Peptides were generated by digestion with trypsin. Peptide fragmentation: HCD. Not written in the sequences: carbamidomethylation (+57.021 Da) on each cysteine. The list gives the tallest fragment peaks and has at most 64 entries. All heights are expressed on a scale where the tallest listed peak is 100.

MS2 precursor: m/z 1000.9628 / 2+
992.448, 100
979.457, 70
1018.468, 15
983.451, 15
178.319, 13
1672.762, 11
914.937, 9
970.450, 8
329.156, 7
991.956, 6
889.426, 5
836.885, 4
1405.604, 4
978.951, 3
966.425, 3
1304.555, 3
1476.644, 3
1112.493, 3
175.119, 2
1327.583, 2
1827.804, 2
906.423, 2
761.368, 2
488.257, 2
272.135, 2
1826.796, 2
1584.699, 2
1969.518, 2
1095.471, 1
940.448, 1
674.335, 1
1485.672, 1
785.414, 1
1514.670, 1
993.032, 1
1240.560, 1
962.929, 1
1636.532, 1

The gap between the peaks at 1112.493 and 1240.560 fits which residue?
Taking the difference yields 128.067, in agreement with glutamine (Q), residue mass 128.059.

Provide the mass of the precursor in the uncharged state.
1999.911 Da, i.e. (m/z − 1.00728) × 2.

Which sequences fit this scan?
#1 (+43.01)-ERPVATGNDEQSWAQNR (confidence 85%)

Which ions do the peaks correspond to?
175.119: y1; 488.257: y4; 674.335: y5; 761.368: y6; 889.426: y7; 1018.468: y8; 1304.555: y11; 1405.604: y12; 1476.644: y13; 1672.762: y15; 836.885: y15 2+; 914.937: y16 2+; 329.156: b2; 983.451: b9; 1112.493: b10; 1240.560: b11; 1327.583: b12; 1584.699: b14; 1826.796: b16; 272.135: y2-NH3; 906.423: y16-NH3 2+; 966.425: b9-NH3; 1095.471: b10-NH3; 991.956: precursor-H2O 2+; 992.448: precursor-NH3 2+; 1827.804: b16 isotope